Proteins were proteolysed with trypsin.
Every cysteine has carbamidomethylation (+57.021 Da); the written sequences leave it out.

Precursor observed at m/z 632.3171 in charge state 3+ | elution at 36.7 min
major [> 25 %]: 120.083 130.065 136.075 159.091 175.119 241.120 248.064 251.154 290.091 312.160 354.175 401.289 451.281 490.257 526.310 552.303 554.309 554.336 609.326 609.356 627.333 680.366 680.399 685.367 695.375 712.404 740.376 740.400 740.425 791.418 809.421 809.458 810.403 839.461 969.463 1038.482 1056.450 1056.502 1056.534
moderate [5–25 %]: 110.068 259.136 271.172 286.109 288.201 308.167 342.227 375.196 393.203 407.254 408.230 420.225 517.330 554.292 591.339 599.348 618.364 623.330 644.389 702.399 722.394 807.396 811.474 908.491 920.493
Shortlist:
- HLGVFWVSCEAGTYIR - 99%
Modifications: only the fixed ones; Calculated monoisotopic mass: 1893.9196 Da; Precursor error: +5.2 ppm; Backbone bonds with an ion: 12 of 15; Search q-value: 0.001; Stretches of unproven order: H1-L2, V4-F5, T13-Y14
Annotation:
  680.366 y6
  809.421 y7
  1056.450 y9
  969.463 y8
  554.309 b5
  609.326 y5
  175.119 y1
  740.376 b6
  251.154 b2
  159.091 immonium W
  136.075 immonium Y
  120.083 immonium F
  552.303 y4
  526.310 a5
  839.461 b7
  791.418 y7-H2O
  1038.482 y9-H2O
  288.201 y2
  308.167 b3
  110.068 immonium H
  271.172 y2-NH3
  420.225 b7^2+
  908.491 b8-H2O